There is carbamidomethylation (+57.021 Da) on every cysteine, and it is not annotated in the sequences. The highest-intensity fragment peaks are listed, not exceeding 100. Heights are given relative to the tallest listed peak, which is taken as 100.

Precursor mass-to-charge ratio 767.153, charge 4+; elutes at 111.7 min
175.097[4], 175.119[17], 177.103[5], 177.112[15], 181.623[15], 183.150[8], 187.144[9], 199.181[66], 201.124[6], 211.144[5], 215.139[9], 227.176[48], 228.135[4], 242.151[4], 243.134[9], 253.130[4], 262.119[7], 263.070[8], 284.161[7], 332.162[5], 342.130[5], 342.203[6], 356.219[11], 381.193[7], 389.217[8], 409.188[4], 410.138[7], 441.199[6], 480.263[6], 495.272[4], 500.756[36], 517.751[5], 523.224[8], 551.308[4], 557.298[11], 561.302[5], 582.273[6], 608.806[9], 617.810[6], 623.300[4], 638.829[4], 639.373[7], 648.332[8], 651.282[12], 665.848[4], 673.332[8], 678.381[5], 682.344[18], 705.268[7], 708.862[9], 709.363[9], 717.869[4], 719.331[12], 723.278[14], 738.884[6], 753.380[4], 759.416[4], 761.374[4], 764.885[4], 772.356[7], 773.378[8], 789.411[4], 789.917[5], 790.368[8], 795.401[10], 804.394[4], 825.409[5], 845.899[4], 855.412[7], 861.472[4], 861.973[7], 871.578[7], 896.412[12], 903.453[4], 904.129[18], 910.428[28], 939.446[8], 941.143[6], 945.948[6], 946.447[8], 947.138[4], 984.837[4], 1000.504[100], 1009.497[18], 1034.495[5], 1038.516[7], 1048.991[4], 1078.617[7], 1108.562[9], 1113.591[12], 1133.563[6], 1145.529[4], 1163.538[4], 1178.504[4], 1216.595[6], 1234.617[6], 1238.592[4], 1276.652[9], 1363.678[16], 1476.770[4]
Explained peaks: 175.119 [y1+ +R], 582.273 [y4+ +MFE], 719.331 [y5+ +H], 790.368 [y6+ +A], 903.453 [y7+ +L], 1000.504 [y8+ +P], 500.756 [y8++], 1113.591 [y9+ +L], 557.298 [y9++], 1276.652 [y10+ +Y], 638.829 [y10++], 1363.678 [y11+ +S], 682.344 [y11++], 1476.770 [y12+ +I], 738.884 [y12++], 789.411 [y13++ +T], 1009.497 [y17++], 1108.562 [y19++ +PT], 904.129 [y23+++], 947.138 [y24+++ +E], 984.837 [y25+++ +L], 227.176 [b2+ +LL], 356.219 [b3+ +E], 772.356 [y6-H2O+], 199.181 [a2+], 183.150 [internal PI-CO], 187.144 [internal TI-CO], 201.124 [internal VT], 211.144 [internal PI], 215.139 [internal TI], 243.134 [internal LE], 342.130 [internal PED], 441.199 [internal PEDV], 495.272 [internal PIFH], 789.917 [y13++ 13C]
Peptide: LLEPIFHPTPEDVTISYLPLAHMFER
Estimated confidence: confident, 99%
Calculated monoisotopic mass: 3064.5732 Da
Share of listed intensity explained: 54%
Backbone bonds with an ion: 16 of 25
From protein: Long-chain-fatty-acid--CoA ligase (Acsl5, A0A8C2MK35)
Position in protein: 288-313
Measured neutral mass: 3064.583 Da

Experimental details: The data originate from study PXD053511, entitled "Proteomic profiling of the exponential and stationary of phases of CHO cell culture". The sample under study is from Cricetulus griseus. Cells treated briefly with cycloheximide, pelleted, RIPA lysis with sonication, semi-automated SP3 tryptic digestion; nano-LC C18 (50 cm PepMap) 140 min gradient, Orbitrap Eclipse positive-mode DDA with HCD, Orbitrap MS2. The digesting enzyme was trypsin. The measurements used Orbitrap Eclipse as the mass spectrometer and HCD for fragmentation.